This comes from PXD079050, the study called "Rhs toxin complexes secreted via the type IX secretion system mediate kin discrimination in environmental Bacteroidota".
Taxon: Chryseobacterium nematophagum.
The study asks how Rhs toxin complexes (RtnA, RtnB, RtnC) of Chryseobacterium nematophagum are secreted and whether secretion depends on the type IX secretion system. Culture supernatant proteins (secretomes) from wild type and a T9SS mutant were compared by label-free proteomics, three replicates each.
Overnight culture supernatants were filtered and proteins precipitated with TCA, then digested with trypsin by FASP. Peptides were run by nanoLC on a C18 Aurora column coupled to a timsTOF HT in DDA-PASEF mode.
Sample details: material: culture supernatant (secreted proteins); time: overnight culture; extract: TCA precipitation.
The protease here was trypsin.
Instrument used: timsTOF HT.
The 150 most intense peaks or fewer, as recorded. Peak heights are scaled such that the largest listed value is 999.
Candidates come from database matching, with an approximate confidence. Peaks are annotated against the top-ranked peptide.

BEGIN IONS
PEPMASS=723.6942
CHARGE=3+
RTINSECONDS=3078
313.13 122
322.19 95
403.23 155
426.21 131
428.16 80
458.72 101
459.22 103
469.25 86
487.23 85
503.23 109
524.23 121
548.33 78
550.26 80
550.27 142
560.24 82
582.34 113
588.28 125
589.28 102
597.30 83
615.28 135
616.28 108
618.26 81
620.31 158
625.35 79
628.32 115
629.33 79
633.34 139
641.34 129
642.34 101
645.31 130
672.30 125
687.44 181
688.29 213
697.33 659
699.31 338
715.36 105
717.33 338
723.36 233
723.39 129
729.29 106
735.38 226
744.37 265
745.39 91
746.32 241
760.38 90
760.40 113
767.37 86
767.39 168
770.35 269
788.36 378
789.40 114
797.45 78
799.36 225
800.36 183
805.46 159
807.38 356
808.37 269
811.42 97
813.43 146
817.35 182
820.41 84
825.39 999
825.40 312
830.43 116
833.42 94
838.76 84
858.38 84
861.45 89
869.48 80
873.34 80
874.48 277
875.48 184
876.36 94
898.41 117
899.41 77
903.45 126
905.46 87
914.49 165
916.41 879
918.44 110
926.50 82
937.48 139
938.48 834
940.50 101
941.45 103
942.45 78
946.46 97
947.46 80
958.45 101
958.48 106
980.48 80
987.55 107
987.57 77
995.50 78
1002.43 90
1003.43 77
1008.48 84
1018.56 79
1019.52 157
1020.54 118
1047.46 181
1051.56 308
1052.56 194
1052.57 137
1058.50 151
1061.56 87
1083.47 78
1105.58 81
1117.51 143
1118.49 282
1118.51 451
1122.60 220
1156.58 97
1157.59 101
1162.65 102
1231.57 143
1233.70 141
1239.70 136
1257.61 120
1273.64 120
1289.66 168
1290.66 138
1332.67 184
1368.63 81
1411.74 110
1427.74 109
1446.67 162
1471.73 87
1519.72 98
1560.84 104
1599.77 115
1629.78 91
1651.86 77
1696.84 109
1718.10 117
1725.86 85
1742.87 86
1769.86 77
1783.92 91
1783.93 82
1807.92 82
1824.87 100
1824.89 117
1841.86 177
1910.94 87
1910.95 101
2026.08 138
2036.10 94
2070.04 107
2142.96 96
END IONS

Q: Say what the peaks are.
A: 403.23 y4, 550.27 y5 +M[Oxidation], 697.33 y6 +F, 825.39 y7 +Q, 938.48 y8 +L, 1051.56 y9 +L, 1122.60 y10 +A, 717.33 b7, 788.36 b8 +A, 916.41 b9 +Q, 1047.46 b10 +M, 1118.51 b11 +A, 1231.57 b12 +L, 633.34 y6-CH4SO, 874.48 y8-CH4SO, 1105.58 y10-NH3, 699.31 b7-H2O, 770.35 b8-H2O, 898.41 b9-H2O, 875.48 y8-CH4SO iso1, 899.41 b9-H2O iso1, 1052.56 y9 iso1, 1052.57 y9 iso1

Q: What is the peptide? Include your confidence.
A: VAMQDATAQMALLQFM[Oxidation]QAGK
Conf.: 99%

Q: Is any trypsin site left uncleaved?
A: Missed cleavages: none.

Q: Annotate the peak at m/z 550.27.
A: The ion y5 gives the peak at m/z 550.27; it corresponds to the last 5 residues (MQAGK), charge 1+.

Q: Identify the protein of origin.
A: Aconitate hydratase A (D1632_00970, A0A3M7LEP3), residues 64 to 83 (not unique: other genes encoding it, 1).

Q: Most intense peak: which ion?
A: The ion y7 accounts for m/z 825.39: the last 7 residues (QFMQAGK), charge 1+.